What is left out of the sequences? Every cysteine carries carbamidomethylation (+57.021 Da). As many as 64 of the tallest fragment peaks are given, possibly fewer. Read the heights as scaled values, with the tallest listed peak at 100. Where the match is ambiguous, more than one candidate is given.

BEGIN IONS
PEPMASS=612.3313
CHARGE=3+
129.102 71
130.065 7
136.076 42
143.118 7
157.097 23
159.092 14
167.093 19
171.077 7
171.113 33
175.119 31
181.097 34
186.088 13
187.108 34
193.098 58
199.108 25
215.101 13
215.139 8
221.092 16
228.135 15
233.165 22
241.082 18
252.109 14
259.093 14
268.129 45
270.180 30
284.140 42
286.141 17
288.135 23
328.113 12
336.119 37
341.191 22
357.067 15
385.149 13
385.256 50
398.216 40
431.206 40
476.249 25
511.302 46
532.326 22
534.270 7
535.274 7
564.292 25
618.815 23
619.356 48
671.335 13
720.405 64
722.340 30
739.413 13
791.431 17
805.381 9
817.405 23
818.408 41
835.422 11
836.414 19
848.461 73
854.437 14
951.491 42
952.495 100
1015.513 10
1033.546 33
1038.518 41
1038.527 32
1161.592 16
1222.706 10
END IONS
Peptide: GVLFSAVQGQGATSFPLR
Reliability: almost certain
Molecular formula: C83H131N23O24
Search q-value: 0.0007
Measured neutral mass: 1833.972 Da
Matched peaks: 848.461 y8; 129.102 a2; 720.405 y6; 385.256 y3; 619.356 y5; 1033.546 y10; 175.119 y1; 270.180 b3; 157.097 b2; 532.326 y4; 791.431 y7; 1161.592 y11

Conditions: Derived from Verticillium dahliae JR2. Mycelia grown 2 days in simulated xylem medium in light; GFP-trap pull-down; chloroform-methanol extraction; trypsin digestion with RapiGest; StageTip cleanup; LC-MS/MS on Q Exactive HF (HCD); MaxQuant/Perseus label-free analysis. The sample: strain: JR2; material: mycelium; medium: simulated xylem medium; time: 2 days; extract: GFP pull-down eluate. The protein sample was treated with trypsin for digestion. Run on Q Exactive HF. Peaks come from MaxQuant's processed lists, in which most multiply charged fragments are given as 1+.